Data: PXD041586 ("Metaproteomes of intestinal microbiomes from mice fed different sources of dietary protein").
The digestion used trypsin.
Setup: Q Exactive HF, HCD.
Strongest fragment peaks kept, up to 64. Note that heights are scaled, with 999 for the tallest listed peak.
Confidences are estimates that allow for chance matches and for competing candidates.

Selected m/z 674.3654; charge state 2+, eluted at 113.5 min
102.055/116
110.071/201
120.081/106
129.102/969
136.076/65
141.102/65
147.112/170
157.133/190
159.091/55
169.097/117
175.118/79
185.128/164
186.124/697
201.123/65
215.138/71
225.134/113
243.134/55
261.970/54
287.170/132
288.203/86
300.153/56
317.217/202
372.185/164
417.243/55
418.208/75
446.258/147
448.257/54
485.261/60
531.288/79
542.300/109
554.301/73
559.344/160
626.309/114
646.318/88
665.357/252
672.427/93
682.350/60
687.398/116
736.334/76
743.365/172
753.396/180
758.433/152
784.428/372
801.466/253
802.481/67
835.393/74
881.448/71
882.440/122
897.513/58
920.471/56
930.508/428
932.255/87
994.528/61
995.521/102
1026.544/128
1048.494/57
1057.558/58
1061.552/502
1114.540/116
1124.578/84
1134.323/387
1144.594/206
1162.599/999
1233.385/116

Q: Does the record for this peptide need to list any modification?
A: None.

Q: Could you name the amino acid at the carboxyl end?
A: Lysine [K].

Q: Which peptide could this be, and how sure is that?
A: GKTMEEILEGLK (0.99)

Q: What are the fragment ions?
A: 102.055 [imm(E)], 129.102 [y1-H2O+], 147.112 [y1+], 169.097 [b2-NH3+], 186.124 [b2+], 215.138 [int EI-CO], 243.134 [int EI], 287.170 [b3+], 300.153 [int LEG], 317.217 [y3+], 418.208 [b4+], 446.258 [y4+], 485.261 [int EEIL], 559.344 [y5+], 665.357 [p-H2O++], 672.427 [y6+], 801.466 [y7+], 930.508 [y8+], 1061.552 [y9+], 1144.594 [y10-H2O+], 1162.599 [y10+]
Another precursor seems to contribute: RTVNALEIELQAQHELR/3 at m/z 674.04, with 175.118 [y1+], 288.203 [y2+], 417.243 [y3+], 542.300 [b5+], 554.301 [y4+], 753.396 [y6+], 784.428 [b7+], 897.513 [b8+]